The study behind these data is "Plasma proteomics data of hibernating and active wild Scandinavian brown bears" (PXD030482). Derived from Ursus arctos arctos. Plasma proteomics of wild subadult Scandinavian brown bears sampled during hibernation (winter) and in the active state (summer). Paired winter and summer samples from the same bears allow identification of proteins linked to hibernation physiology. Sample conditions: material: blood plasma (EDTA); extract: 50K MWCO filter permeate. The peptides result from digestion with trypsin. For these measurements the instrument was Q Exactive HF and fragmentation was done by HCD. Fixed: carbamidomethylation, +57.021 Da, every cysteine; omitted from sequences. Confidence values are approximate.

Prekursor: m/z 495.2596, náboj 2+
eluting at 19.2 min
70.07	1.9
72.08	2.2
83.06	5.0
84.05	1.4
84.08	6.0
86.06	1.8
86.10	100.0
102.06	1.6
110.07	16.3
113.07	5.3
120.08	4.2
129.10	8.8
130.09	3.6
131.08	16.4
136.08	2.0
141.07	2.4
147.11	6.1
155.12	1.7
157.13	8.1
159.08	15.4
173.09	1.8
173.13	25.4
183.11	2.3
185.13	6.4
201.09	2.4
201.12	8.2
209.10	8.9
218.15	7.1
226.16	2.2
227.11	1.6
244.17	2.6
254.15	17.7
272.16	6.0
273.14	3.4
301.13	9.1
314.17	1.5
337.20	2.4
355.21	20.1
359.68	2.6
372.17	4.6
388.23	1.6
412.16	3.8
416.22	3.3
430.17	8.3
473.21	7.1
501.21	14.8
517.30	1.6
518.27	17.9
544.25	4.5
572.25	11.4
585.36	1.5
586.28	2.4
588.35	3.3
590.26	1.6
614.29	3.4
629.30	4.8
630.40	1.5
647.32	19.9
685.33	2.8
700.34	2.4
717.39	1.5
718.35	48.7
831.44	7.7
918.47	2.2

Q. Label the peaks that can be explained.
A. 84.05 E-H2O immonium; 84.08 K-NH3 immonium; 86.10 L/I immonium; 102.06 E immonium; 110.07 H immonium; 129.10 y1-H2O; 130.09 y1-NH3; 131.08 a2; 136.08 Y immonium; 141.07 b2-H2O; 147.11 y1; 157.13 int. LA-CO; 159.08 b2; 173.09 int. AE-CO; 185.13 int. LA; 201.09 int. AE; 201.12 y2-NH3; 209.10 int. HA; 218.15 y2; 244.17 a3; 254.15 b3-H2O; 272.16 b3; 273.14 int. YH-CO; 301.13 int. YH; 314.17 int. LAE; 337.20 y3-H2O; 355.21 y3; 359.68 y6^2; 372.17 int. YHA; 412.16 int. EYH-H2O; 416.22 y7^2; 430.17 int. EYH; 501.21 int. AEYH; 518.27 y4; 629.30 y5-H2O; 647.32 y5; 700.34 y6-H2O; 718.35 y6; 831.44 y7; 918.47 y8

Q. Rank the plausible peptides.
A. ASLAEYHAK
Estimated probability: 90%
Also possible: -

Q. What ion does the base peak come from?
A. That's L/I immonium at m/z 86.10, in other words the immonium ion of leucine or isoleucine.

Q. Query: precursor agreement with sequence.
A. The theoretical m/z is 495.2562, which gives an error of +6.9 ppm.

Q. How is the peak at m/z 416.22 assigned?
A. The m/z 416.22 peak is y7^2, meaning the last 7 residues (LAEYHAK), charge 2+.